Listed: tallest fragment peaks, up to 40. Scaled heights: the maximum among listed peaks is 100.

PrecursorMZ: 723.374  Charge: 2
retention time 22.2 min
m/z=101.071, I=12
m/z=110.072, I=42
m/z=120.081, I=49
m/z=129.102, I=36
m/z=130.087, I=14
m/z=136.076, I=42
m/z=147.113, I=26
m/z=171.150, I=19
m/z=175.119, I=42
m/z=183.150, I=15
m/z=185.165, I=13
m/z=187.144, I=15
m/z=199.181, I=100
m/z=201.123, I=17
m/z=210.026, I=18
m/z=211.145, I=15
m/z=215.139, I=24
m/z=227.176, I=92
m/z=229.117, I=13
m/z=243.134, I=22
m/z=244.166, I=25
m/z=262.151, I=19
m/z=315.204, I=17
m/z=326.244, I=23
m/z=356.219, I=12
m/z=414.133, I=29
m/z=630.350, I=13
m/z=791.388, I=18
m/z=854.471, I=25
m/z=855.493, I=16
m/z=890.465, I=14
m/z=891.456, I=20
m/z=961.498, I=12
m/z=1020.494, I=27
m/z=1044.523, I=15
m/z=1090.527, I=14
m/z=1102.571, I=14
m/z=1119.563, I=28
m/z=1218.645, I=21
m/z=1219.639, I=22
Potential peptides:
  ELIEAVIATEDSR (confidence 0.90)
Modifications: none
Chemical formula: C61H104N16O24
Monoisotopic mass: 1444.7409 Da
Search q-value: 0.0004
From protein: Penicillin-binding protein 1A (mrcA, Q9KNU5)
Position in protein: 77-89
Organism: Vibrio cholerae
Observed mass: 1444.733 Da
Matched peaks: 175.12 (y1); 262.15 (y2); 791.39 (y7); 890.47 (y8); 961.50 (y9); 1090.53 (y10); 243.13 (b2); 356.22 (b3); 215.14 (a2)
Likely also present: LIVVENFSVEAPK (2+, m/z 722.90): 147.11 (y1); 227.18 (b2); 244.17 (y2); 315.20 (y3); 326.24 (b3); 630.35 (y6); 891.46 (y8); 1119.56 (y10); 1218.65 (y11)

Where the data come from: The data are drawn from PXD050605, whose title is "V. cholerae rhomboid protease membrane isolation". The sample material stems from Vibrio cholerae O1 biovar El Tor str. N16961. Conditions of this sample: strain: N16961; material: membrane fraction; fraction: gel band 10. The protease used was trypsin. Mass spectrometer: Orbitrap Fusion Lumos.